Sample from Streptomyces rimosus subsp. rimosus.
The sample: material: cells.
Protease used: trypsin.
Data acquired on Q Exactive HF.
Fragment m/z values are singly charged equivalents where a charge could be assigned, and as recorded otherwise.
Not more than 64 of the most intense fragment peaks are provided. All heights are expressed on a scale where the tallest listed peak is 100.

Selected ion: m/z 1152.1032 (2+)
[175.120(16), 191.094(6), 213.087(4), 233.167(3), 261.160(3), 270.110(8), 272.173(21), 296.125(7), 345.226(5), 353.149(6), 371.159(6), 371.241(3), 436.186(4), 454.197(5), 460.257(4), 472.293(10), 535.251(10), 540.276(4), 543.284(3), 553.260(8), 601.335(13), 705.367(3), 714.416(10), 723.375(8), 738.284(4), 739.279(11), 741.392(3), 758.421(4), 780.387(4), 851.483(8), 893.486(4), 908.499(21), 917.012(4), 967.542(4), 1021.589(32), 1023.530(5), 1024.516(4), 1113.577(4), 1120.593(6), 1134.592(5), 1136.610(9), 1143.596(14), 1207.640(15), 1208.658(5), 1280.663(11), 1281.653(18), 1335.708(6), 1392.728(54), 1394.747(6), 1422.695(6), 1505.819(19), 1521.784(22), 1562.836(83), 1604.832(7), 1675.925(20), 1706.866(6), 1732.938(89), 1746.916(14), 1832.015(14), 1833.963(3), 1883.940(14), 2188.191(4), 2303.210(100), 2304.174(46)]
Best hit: GPDTTVGLGLGQADIGHIETVPR, probability 99%
Modified residues: none; Chemical formula: C99H163N29O34; Calculated mass: 2302.1917 Da; Error: +0.1 ppm; Explained intensity: 70%; Bond coverage: 20 of 22; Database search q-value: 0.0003; Taxon: Streptomyces rimosus; Order not shown by the fragments: G1-D3
Identified fragments: 175.120 is y1 | 213.087 is internal PD | 270.110 is b3 | 272.173 is y2 | 353.149 is b4-H2O | 371.159 is b4 | 371.241 is y3 | 454.197 is b5-H2O | 472.293 is y4 | 553.260 is b6-H2O | 601.335 is y5 | 714.416 is y6 | 723.375 is b8-H2O | 741.392 is b8 | 780.387 is b9-H2O | 851.483 is y7 | 893.486 is b10-H2O | 908.499 is y8 | 1021.589 is y9 | 1136.610 is y10 | 1143.596 is parent-NH3++ | 1207.640 is y11 | 1335.708 is y12 | 1392.728 is y13 | 1505.819 is y14 | 1562.836 is y15 | 1675.925 is y16 | 1732.938 is y17 | 1832.015 is y18 | 2303.210 is parent